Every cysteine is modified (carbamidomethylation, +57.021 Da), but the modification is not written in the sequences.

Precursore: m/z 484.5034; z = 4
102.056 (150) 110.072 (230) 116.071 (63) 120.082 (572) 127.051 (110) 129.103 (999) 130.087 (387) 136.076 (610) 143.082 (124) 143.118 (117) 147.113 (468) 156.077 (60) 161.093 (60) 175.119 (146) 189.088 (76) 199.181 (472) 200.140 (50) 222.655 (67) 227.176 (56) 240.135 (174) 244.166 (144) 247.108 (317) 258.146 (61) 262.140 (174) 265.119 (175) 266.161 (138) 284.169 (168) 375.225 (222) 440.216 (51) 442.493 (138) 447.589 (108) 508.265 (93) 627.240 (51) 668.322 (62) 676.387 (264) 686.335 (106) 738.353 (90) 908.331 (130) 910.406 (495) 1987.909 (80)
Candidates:
  EKEADLILIGDTESHHK: fairly confident
Modifications: none
Chemical formula: C83H135N23O30
Theoretical neutral mass: 1933.9745 Da
Intensity explained: 43%
Bond coverage: 6 of 16
Protein: Universal stress family protein (FUT82_10575, A0A0B7GYU9)
Location: 110-126
Observed mass: 1933.984 Da
Residues the ladder does not order: E1-K2, E3-L6, G10-D11, T12-E13, S14-H16
Annotated peaks:
102.056 (150)(a1) 110.072 (230)(Imm-H) 116.071 (63)(unassigned) 120.082 (572)(unassigned) 127.051 (110)(unassigned) 129.103 (999)(y1-H2O) 130.087 (387)(y1-NH3) 136.076 (610)(unassigned) 143.082 (124)(unassigned) 143.118 (117)(unassigned) 147.113 (468)(y1) 156.077 (60)(unassigned) 161.093 (60)(unassigned) 175.119 (146)(unassigned) 189.088 (76)(unassigned) 199.181 (472)(unassigned) 200.140 (50)(unassigned) 222.655 (67)(unassigned) 227.176 (56)(unassigned) 240.135 (174)(b2-H2O) 244.166 (144)(unassigned) 247.108 (317)(unassigned) 258.146 (61)(b2) 262.140 (174)(unassigned) 265.119 (175)(unassigned) 266.161 (138)(y2-H2O) 284.169 (168)(unassigned) 375.225 (222)(unassigned) 440.216 (51)(b4-H2O) 442.493 (138)(unassigned) 447.589 (108)(unassigned) 508.265 (93)(y4) 627.240 (51)(unassigned) 668.322 (62)(b6-H2O) 676.387 (264)(unassigned) 686.335 (106)(b6) 738.353 (90)(y6) 908.331 (130)(unassigned) 910.406 (495)(y8) 1987.909 (80)(unassigned)

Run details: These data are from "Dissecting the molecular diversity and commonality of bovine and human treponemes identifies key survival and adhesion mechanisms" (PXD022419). The sample: material: cell pellet. Proteolysis was carried out with trypsin. Acquisition instrument: Q Exactive.